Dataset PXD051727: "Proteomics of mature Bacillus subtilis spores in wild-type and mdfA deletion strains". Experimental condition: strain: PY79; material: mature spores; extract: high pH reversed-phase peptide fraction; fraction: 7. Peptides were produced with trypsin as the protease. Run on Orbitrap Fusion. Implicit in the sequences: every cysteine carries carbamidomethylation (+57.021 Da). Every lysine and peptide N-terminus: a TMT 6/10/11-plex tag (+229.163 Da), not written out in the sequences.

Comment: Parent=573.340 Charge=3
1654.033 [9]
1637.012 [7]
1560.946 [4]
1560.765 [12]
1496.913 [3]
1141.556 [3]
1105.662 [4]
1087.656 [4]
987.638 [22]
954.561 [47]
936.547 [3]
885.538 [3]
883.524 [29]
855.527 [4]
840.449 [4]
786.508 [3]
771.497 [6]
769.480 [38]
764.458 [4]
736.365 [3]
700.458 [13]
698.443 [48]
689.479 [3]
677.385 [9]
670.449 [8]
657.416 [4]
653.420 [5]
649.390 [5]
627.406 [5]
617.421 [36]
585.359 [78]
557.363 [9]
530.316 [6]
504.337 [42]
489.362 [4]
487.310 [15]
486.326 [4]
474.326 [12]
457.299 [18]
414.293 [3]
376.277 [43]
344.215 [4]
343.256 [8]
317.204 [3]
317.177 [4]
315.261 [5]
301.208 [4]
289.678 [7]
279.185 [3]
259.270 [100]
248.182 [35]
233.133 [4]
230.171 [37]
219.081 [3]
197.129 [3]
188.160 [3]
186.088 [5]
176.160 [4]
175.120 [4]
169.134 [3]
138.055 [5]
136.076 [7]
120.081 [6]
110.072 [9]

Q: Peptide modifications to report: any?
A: Yes, it bears oxidation on M8.

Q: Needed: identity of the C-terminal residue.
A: Lysine, K.

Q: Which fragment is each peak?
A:
376.277 y1+ +K
504.337 y2+ +Q
617.421 y3+ +L
764.458 y4+ +M(ox)
343.256 b1+ +I
457.299 b2+ +N
585.359 b3+ +Q
698.443 b4+ +L
769.480 b5+ +A
883.524 b6+ +N
954.561 b7+ +A
486.326 y2-H2O+
487.310 y2-NH3+
700.458 y4-CH4SO+
771.497 y5-CH4SO+
885.538 y6-CH4SO+
936.547 b7-H2O+
315.261 a1+
557.363 a3+
670.449 a4+
855.527 a6+
186.088 int AN
219.081 int AM(ox)
230.171 whole tag

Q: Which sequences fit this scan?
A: INQLANAM(ox)LQK
Assignment confidence: 0.99

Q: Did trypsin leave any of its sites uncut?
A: No, none.

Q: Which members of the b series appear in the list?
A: b1, b2, b3, b4, b5, b6 and b7.

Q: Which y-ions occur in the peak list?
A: y1, y2, y3 and y4.